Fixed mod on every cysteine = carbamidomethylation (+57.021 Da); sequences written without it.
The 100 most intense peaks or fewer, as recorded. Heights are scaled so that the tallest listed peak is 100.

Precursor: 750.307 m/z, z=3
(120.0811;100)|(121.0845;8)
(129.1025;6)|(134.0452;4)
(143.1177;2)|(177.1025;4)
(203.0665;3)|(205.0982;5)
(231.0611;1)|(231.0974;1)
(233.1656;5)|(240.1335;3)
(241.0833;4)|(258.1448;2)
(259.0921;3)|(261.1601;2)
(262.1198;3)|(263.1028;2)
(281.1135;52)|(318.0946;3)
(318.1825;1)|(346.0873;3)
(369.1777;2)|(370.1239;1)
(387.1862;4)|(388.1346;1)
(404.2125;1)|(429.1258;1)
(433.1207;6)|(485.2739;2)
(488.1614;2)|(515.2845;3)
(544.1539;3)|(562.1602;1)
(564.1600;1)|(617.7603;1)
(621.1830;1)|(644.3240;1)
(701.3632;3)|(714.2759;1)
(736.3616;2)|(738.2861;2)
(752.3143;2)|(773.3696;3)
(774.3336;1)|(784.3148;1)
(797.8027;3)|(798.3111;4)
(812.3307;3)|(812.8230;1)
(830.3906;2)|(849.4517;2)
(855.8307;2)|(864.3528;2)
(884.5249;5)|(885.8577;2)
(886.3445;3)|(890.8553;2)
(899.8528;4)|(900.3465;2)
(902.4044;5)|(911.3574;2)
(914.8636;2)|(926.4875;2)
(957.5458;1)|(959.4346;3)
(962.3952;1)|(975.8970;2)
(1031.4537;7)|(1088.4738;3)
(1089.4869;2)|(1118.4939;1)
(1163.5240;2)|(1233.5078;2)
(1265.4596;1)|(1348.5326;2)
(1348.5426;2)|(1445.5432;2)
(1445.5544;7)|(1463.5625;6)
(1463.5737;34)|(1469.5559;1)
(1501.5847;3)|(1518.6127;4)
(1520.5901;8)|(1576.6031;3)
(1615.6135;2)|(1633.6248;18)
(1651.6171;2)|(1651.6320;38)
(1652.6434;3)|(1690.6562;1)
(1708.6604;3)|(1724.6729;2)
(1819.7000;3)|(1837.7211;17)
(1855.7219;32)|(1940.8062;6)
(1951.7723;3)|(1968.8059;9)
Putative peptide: KEEKEEEESDDDMGFGLFD [0.99]
Chemical formula: C94H137N21O41S
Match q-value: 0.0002
Observed mass: 2247.899 Da
Stretches of unproven order: K1-E2
Ions assigned: 120.0811 (immonium F), 121.0845 (immonium F iso1), 134.0452 (y1), 177.1025 (internal GF-CO), 203.0665 (internal SD), 205.0982 (internal GF), 231.0611 (internal DD), 231.0974 (internal EE-CO), 233.1656 (internal LF-CO), 240.1335 (b2-H2O), 241.0833 (internal EE-H2O), 258.1448 (b2), 259.0921 (internal EE), 261.1601 (internal LF), 262.1198 (internal GFG), 263.1028 (y2-H2O), 281.1135 (y2), 318.0946 (internal SDD), 318.1825 (internal FGL), 346.0873 (internal DDD), 369.1777 (b3-H2O), 370.1239 (internal EEE-H2O), 387.1862 (b3), 388.1346 (internal EEE), 433.1207 (internal SDDD), 515.2845 (b4), 644.3240 (b5), 773.3696 (b6), 797.8027 (b13++), 798.3111 (b13++ iso1), 890.8553 (b15-H2O++), 899.8528 (b15++), 900.3465 (b15++ iso1), 902.4044 (b7), 975.8970 (b17-H2O++), 1031.4537 (b8), 1118.4939 (b9), 1233.5078 (b10), 1348.5426 (b11), 1445.5544 (b12-H2O), 1463.5625 (b12), 1576.6031 (b13-H2O), 1633.6248 (b14-H2O), 1651.6320 (b14), 1652.6434 (b14 iso1), 1837.7211 (b16-H2O), 1855.7219 (b16), 1940.8062 (a17), 1951.7723 (b17-NH3), 1968.8059 (b17)

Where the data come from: Organisms in this study: Spodoptera frugiperda and Trichoplusia ni. Experimental condition: strain: High Five; material: cells; extract: tryptic peptides, high pH reversed-phase prefractionated; method: MaxQuant Andromeda peak list, HCD FTMS. Proteolysis was carried out with trypsin. Fragment m/z values are singly charged equivalents where a charge could be assigned, and as recorded otherwise.